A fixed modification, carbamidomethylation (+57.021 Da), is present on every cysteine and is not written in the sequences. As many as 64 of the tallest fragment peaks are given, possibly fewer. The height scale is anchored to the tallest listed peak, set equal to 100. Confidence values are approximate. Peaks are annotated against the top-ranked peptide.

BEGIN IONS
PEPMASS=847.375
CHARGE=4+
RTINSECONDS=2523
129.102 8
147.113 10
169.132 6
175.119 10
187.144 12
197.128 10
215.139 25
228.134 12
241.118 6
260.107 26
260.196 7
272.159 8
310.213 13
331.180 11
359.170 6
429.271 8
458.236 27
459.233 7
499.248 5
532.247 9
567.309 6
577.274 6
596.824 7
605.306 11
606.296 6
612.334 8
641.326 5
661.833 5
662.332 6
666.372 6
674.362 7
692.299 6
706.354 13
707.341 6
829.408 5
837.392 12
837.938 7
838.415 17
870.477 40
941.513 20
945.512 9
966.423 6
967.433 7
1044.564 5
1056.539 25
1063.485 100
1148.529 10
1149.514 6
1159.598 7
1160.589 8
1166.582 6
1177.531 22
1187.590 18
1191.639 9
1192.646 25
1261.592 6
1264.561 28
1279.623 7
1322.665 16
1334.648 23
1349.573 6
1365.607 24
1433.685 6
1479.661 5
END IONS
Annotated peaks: y1-18 129.10, y1 147.11, b2 228.13, y5 577.27, y6 692.30, b17^2+ 967.43
Shortlist:
1. INQTDTKPVQMMNMEATFCM(ox)GHIDGVNCK, speculative, 35%
2. INQTDTKPVQM(ox)MNMEATFCMGHIDGVNCK, speculative, 10%
3. INQTDTKPVQMM(ox)NMEATFCMGHIDGVNCK, speculative, 5%
4. INQTDTKPVQMMNM(ox)EATFCMGHIDGVNCK, speculative, 5%
The site of the modification is ambiguous.
Probably mixed in: LTITSNPEMTFPGER (2+, m/z 846.92): y1 175.12, b2 215.14, b4 429.27, y4 458.24, y5 605.31, y6 706.35, y7 837.39, y9 1063.49, y10 1177.53, y11 1264.56, y12 1365.61

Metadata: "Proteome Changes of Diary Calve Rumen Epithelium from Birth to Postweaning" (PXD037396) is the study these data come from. Origin (species): Bos taurus. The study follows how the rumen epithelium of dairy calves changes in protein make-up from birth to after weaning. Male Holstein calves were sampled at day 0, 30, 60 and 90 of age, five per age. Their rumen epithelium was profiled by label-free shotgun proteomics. Sample conditions: strain: Holstein; material: rumen epithelium. Proteins were cut into peptides with trypsin. Instrument used: Q Exactive HF. Fragmentation used: HCD.